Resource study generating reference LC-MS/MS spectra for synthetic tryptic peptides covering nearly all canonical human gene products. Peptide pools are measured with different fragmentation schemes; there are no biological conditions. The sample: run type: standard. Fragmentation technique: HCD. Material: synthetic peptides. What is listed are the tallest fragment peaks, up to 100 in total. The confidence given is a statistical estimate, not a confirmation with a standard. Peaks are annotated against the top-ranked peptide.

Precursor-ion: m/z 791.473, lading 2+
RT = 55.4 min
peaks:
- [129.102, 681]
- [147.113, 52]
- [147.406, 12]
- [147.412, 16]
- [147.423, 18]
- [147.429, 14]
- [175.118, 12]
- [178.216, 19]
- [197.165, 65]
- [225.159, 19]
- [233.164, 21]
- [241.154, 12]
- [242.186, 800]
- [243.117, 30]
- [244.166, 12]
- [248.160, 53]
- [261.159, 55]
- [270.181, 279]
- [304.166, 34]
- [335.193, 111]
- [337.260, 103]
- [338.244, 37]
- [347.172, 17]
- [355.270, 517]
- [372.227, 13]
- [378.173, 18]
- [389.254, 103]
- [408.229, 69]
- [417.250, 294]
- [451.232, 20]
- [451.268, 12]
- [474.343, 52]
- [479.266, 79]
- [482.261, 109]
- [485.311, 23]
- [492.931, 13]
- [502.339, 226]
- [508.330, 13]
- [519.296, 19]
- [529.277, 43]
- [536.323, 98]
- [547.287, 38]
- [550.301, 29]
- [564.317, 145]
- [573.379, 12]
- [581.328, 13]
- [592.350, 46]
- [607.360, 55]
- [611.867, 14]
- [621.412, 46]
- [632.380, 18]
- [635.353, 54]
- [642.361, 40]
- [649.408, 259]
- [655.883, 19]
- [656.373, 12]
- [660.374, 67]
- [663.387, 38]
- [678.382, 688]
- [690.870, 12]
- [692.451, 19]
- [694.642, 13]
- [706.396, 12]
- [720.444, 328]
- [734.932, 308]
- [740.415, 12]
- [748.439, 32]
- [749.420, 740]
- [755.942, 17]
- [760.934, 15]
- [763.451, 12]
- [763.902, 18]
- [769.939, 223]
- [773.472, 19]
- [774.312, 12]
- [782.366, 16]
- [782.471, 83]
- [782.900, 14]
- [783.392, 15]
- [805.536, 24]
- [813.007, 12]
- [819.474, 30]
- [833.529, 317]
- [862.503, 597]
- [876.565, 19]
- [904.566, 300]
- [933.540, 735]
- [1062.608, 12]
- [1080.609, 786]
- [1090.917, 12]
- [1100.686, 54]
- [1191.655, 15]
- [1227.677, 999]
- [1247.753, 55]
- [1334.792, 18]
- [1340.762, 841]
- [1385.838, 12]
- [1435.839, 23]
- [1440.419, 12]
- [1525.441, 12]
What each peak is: 129.102 [y(1)-H2O]; 147.113 [y(1)]; 225.159 [b(2)-NH3]; 233.164 [internal-IF-CO]; 242.186 [b(2)]; 248.160 [y(2)]; 261.159 [internal-IF]; 335.193 [y(3)]; 337.260 [b(3)-H2O]; 338.244 [b(3)-NH3]; 355.270 [b(3)]; 389.254 [internal-KIF]; 408.229 [internal-IFF]; 474.343 [a(4)]; 479.266 [internal-IFFA]; 482.261 [y(4)]; 485.311 [b(4)-NH3]; 502.339 [b(4)]; 536.323 [internal-KIFF]; 581.328 [y(5)]; 621.412 [a(5)]; 632.380 [b(5)-NH3]; 649.408 [b(5)]; 660.374 [y(6)-H2O]; 678.382 [y(6)]; 692.451 [a(6)]; 720.444 [b(6)]; 734.932 [y(13) 2+]; 749.420 [y(7)]; 782.471 [precursor-H2O 2+]; 805.536 [a(7)]; 833.529 [b(7)]; 862.503 [y(8)]; 876.565 [a(8)]; 904.566 [b(8)]; 933.540 [y(9)]; 1062.608 [y(10)-H2O]; 1080.609 [y(10)]; 1100.686 [b(10)]; 1227.677 [y(11)]; 1247.753 [b(11)]; 1334.792 [b(12)]; 1340.762 [y(12)]; 1435.839 [b(13)]
Proposed peptides: {"IKIFFALAPVFSTK": "99%"}
Modifications: none
Chemical formula: C80H124N16O17
Calculated monoisotopic mass: 1580.9330 Da
Matched intensity: 84%
Bond coverage: 13 of 13
Order taken from the database: none